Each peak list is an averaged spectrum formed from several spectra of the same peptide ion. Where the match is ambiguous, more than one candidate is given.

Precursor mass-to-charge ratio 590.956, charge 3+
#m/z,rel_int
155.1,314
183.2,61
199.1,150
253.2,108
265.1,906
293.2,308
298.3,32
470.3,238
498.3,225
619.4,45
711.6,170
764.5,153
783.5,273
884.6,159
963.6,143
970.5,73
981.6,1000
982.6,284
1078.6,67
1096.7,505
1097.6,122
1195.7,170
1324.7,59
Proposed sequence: YEGPEVDPTIVTHDAK
Reliability: very high
Alternative assignments: none
Calculated mass: 1769.8472 Da
Peaks accounted for:
981.6 → y_9
265.1 → a_2
1096.7 → y_10
293.2 → b_2
982.6 → y_9 13C
783.5 → y_7
470.3 → y_4
1195.7 → y_11
711.6 → y_13^2+
884.6 → y_8
963.6 → y_9-H2O
1097.6 → y_10 13C
970.5 → b_9-H2O
1078.6 → y_10-H2O
1324.7 → y_12

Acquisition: The sample under study is from Zea mays. The fragmentation method was HCD. Low-resolution MS/MS; allow 0.5 m/z on fragment masses.